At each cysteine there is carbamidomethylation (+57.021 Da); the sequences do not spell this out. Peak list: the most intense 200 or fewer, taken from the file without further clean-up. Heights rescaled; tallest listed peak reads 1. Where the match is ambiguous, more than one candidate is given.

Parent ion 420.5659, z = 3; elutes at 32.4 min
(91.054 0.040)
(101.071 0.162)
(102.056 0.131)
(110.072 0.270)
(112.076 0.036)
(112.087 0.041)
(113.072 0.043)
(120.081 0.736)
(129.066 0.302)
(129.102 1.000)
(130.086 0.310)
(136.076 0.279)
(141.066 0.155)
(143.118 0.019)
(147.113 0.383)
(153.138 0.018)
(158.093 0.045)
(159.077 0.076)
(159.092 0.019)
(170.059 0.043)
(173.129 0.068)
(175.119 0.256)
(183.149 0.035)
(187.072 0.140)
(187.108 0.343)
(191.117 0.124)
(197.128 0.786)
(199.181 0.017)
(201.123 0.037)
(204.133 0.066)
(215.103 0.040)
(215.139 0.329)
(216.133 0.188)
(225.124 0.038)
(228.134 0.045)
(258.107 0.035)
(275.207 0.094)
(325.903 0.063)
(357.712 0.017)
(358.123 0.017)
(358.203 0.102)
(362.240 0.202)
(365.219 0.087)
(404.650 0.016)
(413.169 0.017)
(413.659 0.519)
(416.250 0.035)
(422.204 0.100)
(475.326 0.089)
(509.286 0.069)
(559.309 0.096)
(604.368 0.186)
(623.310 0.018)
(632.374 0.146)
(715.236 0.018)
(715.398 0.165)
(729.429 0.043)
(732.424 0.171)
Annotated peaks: 147.11 (y1 +K) | 275.21 (y2 +K) | 362.24 (y3 +S) | 475.33 (y4 +I) | 604.37 (y5 +E) | 732.42 (y6 +Q) | 416.25 (y7²⁺ +V) | 509.29 (y9²⁺ +AD) | 129.10 (y1-H2O) | 130.09 (y1-NH3) | 715.40 (y6-NH3) | 357.71 (y6-H2O²⁺) | 358.20 (y6-NH3²⁺) | 225.12 (b2-H2O) | 102.06 (a1) | 215.14 (a2) | 101.07 (Q immonium)
Top hit: EIADVQEISKK [confident, 99%]
Molecular formula: C54H94N14O20 | Theoretical neutral mass: 1258.6769 Da | Precursor mass error: -0.8 ppm | Explained intensity: 39% | From protein: ATP synthase subunit d, mitochondrial (At3g52300, Q9FT52) | Residues: 127-137 | Protein's organism: Arabidopsis thaliana | Neutral mass: 1258.676 Da | Order taken from the database: E1-I2, A3-D4

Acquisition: This sample is of Arabidopsis thaliana origin. Digested with trypsin. Measured on Q Exactive.